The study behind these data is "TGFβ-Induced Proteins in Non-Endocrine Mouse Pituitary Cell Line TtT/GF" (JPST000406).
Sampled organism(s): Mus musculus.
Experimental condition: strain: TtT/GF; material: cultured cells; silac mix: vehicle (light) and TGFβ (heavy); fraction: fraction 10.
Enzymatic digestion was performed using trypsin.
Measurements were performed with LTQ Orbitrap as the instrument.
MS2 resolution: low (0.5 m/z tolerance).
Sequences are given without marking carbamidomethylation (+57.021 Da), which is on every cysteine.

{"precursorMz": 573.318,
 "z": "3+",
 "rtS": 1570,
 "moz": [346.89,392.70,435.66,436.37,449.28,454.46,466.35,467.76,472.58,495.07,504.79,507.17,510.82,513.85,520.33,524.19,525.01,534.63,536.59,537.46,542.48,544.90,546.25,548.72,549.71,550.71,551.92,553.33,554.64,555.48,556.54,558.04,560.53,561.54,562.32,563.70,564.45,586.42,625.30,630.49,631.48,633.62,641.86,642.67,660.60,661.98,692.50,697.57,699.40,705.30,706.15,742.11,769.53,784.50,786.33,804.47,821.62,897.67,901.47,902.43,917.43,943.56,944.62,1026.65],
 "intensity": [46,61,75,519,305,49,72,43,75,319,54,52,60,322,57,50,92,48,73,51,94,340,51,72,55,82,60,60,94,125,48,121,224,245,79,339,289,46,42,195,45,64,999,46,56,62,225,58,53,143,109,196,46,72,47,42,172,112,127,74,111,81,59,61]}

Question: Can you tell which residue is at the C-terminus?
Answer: It is arginine (R).

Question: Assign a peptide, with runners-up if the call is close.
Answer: R[Label:13C(6)]PLEQPGLEQQPSAR[Label:13C(6)]
Reliability: 0.99
Alternatives: none found

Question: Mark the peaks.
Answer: b11++ (641.86), y4 (436.37), y10++ (544.90), b9++ (513.85), b8++ (449.28), y5 (564.45), y6 (692.50), b5 (630.49), y7 (821.62), b8 (897.67), b7 (784.50), b9 (1026.65), b5 isotope (631.48)

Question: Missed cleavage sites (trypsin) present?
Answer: No missed sites.